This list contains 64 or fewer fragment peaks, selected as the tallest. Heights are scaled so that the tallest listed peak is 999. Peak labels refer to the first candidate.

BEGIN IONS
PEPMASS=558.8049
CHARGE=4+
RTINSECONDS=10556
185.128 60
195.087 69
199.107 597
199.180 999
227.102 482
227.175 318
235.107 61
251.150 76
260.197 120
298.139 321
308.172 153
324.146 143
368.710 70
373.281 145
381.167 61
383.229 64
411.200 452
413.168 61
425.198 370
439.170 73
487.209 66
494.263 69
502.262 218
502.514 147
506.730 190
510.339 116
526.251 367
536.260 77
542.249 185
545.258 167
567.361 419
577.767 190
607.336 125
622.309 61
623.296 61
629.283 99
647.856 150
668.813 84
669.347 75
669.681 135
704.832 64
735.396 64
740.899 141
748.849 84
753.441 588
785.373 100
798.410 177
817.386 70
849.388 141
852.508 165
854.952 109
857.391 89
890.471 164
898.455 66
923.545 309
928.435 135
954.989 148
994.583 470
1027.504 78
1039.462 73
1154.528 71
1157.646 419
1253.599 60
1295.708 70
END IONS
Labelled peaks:
- y2, 260.197
- y3, 373.281
- y4, 510.339
- y5, 567.361
- y6, 753.441
- y7, 852.508
- y8, 923.545
- y9, 994.583
- y10, 1157.646
- y11++, 647.856
- y12++, 740.899
- y12+++, 494.263
- y13++, 798.410
- y14++, 854.952
- y15++, 890.471
- y16++, 954.989
- y17+++, 669.347
- y17++++, 502.262
- b2, 227.175
- y6-NH3++, 368.710
- a2, 199.180
- AI internal, 185.128
- GH internal, 195.087
- PE-CO internal, 199.107
- PE internal, 227.102
- YA internal, 235.107
- HL internal, 251.150
- PEA internal, 298.139
- GHL internal, 308.172
- WH internal, 324.146
- WGH internal, 381.167
- DWH internal, 439.170
- WHY internal, 487.209
- PEAID internal, 526.251
- y17++++ iso1, 502.514
- y17+++ iso1, 669.681
Best hit: ILPEAIDWHYAAVWGHLLK
P(correct): 0.99
Close rivals: -
PTMs: none | Chemical formula: C109H158N26O25 | Share of listed intensity explained: 71% | Bond coverage: 16 of 18 | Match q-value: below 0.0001 | Taxon: Chlorobaculum tepidum | Precursor neutral mass: 2231.190 Da | Order not fixed by the main ion series: L18-K19

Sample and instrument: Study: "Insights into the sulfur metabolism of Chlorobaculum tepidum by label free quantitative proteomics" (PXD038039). The biological source of the sample is Chlorobaculum tepidum TLS. Recorded for this sample: material: whole cell lysate; time: 40 hours post incubation. The enzyme used for digestion was trypsin. Fragmentation: HCD.